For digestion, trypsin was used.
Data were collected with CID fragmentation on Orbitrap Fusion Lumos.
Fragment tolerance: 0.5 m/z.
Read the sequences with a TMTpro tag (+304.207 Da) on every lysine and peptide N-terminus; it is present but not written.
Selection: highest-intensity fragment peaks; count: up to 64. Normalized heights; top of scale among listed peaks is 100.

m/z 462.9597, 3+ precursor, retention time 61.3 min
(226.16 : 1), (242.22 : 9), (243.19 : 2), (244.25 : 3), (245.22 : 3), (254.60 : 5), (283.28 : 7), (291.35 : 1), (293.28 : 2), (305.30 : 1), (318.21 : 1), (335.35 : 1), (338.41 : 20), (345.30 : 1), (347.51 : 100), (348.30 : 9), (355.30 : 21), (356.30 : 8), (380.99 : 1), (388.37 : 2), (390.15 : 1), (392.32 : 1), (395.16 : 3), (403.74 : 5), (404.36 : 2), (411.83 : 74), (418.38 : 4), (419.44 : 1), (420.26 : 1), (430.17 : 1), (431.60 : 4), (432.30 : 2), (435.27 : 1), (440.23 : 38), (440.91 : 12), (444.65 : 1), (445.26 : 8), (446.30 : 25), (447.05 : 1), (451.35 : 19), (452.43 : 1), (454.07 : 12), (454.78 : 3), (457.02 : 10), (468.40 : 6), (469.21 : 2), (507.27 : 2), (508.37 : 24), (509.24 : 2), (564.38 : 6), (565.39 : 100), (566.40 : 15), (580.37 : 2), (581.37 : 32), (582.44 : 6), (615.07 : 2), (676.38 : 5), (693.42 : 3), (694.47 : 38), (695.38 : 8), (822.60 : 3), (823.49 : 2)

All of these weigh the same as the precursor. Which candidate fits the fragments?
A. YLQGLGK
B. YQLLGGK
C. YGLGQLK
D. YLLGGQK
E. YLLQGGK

The answer is E, YLLQGGK.

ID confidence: 99%
Ion assignments: y1 at 451.35 | y2 at 508.37 | y3 at 565.39 | y3 2+ at 283.28 | y4 at 693.42 | y4 2+ at 347.51 | y5 2+ at 403.74 | b1 at 468.40 | b2 at 581.37 | b3 at 694.47 | b4 at 822.60 | b4 2+ at 411.83 | b5 2+ or a1 at 440.23 | precursor-H2O 3+ at 457.02 | y1 M+1 at 452.43 | b1 M+1 at 469.21 | y2 M+1 at 509.24 | y3 M+1 at 566.40 | b2 M+1 at 582.44 | b3 M+1 at 695.38 | b4 M+1 at 823.49